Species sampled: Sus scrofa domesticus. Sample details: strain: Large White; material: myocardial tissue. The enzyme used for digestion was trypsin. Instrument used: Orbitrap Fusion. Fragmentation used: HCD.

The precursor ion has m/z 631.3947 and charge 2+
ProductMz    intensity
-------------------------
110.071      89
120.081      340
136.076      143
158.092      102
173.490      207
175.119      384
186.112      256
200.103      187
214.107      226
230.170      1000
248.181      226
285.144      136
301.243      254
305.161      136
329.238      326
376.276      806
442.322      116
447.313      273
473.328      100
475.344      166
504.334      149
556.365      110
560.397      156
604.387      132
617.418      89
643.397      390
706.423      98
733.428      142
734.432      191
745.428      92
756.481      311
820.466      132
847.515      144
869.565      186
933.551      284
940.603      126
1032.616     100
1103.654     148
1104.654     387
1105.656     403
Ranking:
1. [TMT6plex]-VINSILAFR, 99%
Formula: C56[13C]4H101N14[15N]O14
Precursor mass error: -0.7 ppm
Explained intensity: 46%
Residues whose order the peaks leave open: none
Peak annotations:
mz,ion
120.081,imm. F
158.092,y1-NH3
175.119,y1
230.170,tag ion
301.243,a1
305.161,y2-NH3
329.238,b1
442.322,b2
556.365,b3
643.397,b4
706.423,y6
756.481,b5
820.466,y7
869.565,b6
933.551,y8
940.603,b7